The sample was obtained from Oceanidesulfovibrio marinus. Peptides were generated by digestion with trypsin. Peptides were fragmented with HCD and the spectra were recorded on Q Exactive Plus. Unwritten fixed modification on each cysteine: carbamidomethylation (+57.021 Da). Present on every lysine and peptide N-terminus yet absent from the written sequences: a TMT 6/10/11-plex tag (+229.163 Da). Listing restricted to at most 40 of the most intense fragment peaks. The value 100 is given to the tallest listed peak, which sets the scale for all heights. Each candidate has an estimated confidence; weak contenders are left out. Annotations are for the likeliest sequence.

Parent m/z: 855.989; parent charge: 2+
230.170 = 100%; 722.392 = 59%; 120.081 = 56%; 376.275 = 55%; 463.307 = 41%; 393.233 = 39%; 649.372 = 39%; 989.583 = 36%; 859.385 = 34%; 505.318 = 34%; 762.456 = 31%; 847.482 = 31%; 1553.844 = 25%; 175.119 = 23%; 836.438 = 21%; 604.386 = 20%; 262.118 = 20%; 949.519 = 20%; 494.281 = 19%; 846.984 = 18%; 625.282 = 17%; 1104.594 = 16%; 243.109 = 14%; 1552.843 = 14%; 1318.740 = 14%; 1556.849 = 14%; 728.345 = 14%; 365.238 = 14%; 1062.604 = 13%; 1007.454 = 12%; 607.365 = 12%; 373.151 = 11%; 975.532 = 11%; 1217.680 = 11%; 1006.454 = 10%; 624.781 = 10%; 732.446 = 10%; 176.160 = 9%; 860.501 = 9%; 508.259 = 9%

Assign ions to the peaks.
y(1) +K: 376.28
y(2) +S: 463.31
y(4) +GE: 649.37
y(5) +L: 762.46
y(7) +NI: 989.58
y(10) +TLD: 1318.74
b(1) +Y: 393.23
b(2) +T: 494.28
b(3) +L: 607.37
b(4) +D: 722.39
b(5) +N: 836.44
b(6) +I: 949.52
b(7) +L: 1062.60
a(1): 365.24
precursor-H2O++: 846.98
precursor-NH3++: 847.48
cleaved tag: 230.17

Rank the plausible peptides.
YTLDNILGESK, 99%

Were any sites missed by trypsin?
None were missed.

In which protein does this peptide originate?
PAS domain-containing protein (E8L03_13210, A0ABX6NJL0), residues 142 to 152 (not unique: other genes encoding it, 1).

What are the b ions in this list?
b1, b2, b3, b4, b5, b6 and b7.

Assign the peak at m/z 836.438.
That's b(5) at m/z 836.438, in other words the first 5 residues (YTLDN), charge 1+.